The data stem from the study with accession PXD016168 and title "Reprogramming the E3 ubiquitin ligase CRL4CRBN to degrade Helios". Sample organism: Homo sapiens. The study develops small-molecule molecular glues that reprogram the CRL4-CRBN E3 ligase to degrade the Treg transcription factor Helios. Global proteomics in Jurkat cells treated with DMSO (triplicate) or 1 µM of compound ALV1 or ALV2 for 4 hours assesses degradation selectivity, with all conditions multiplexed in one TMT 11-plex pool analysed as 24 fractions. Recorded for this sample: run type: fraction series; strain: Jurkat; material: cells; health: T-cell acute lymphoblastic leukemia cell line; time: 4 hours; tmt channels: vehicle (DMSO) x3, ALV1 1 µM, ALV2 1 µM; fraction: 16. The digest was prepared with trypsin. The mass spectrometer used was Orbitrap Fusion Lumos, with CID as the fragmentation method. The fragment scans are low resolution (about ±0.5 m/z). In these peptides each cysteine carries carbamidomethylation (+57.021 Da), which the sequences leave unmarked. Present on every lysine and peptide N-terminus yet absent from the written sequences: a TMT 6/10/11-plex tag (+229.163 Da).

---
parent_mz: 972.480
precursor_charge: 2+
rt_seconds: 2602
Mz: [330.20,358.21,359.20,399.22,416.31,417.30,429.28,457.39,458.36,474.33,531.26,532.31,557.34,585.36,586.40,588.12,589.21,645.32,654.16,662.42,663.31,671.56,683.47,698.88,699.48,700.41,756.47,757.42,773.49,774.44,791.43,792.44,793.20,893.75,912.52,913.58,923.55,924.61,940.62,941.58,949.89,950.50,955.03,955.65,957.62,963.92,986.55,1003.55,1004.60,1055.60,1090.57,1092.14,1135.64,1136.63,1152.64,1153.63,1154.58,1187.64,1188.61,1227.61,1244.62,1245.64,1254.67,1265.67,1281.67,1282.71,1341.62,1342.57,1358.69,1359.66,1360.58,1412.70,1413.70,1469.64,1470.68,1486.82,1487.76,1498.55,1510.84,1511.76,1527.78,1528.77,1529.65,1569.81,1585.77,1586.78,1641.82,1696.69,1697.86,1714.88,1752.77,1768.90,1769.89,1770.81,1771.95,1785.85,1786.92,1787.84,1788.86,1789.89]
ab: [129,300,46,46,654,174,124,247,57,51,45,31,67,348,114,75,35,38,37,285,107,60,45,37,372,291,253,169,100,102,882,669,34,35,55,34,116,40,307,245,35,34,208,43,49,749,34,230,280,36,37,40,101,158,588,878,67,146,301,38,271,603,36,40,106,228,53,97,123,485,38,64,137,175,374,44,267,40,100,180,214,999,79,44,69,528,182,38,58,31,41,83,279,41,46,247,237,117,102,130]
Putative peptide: QVQN[+0.9840]GPSPDEMDIQR (0.90)
Calculated monoisotopic mass: 1942.9257 Da; Cleavages seen: 13 of 14; Taxon: Homo sapiens
Explained peaks: [(330.20, "a1"), (358.21, "b1"), (359.20, "b1 iso1"), (399.22, "y3-NH3"), (416.31, "y3"), (417.30, "y3 iso1"), (429.28, "a2"), (457.39, "b2"), (458.36, "b2 iso1"), (531.26, "y4"), (557.34, "a3"), (585.36, "b3"), (586.40, "b3 iso1"), (645.32, "y5-NH3"), (662.42, "y5"), (663.31, "y5 iso1"), (683.47, "b4-NH3"), (700.41, "b4"), (757.42, "b5"), (773.49, "y6-H2O"), (774.44, "y6-NH3"), (791.43, "y6"), (923.55, "b7-H2O"), (941.58, "b7"), (963.92, "prec-H2O^2"), (986.55, "y8-NH3"), (1003.55, "y8"), (1090.57, "y9"), (1135.64, "b9-H2O"), (1136.63, "b9-NH3"), (1153.63, "b9"), (1154.58, "b9 iso1"), (1187.64, "y10"), (1227.61, "y11-NH3"), (1244.62, "y11"), (1254.67, "a10"), (1265.67, "b10-NH3"), (1282.71, "b10"), (1341.62, "y12-H2O"), (1342.57, "y12-NH3"), (1359.66, "y12"), (1360.58, "y12 iso1"), (1413.70, "b11"), (1469.64, "y13-H2O"), (1470.68, "y13-NH3"), (1487.76, "y13"), (1511.76, "b12-NH3"), (1528.77, "b12"), (1529.65, "b12 iso1"), (1569.81, "y14-NH3"), (1586.78, "y14"), (1641.82, "b13"), (1752.77, "b14-NH3"), (1769.89, "b14"), (1770.81, "b14 iso1")]